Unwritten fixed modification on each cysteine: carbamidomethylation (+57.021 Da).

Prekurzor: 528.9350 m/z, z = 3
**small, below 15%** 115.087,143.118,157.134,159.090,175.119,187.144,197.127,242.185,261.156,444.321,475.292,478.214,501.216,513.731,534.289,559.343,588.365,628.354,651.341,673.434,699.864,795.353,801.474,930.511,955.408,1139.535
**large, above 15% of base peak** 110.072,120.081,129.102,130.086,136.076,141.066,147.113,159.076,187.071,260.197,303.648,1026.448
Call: ADPSFHEELDALLK
P(correct): 99%
Mods: none | Formula: C71H109N17O24 | Monoisotopic mass: 1583.7831 Da | Error: +0.0 ppm | Bond coverage: 10 of 13 | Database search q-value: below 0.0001 | Protein's organism: Streptococcus mutans | Observed mass: 1583.783 Da
Peak labels: {"y1-H2O": 129.102, "y1": 147.113, "immonium F": 120.081, "y2": 260.197, "b2": 187.071, "a2": 159.076, "y1-NH3": 130.086, "immonium H": 110.072, "b9": 1026.448, "y12(2+)": 699.864, "y9(2+)": 534.289, "y8": 930.511, "y11(2+)": 651.341, "y7": 801.474, "y4": 444.321, "y5": 559.343, "b9(2+)": 513.731, "y2-H2O": 242.185, "y3(2+)": 187.144}

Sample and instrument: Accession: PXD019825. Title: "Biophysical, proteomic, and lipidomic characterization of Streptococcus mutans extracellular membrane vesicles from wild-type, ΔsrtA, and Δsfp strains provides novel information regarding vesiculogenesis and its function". Origin (species): Streptococcus mutans serotype C. Proteins were subjected to digestion with trypsin. For these measurements the instrument was Q Exactive HF.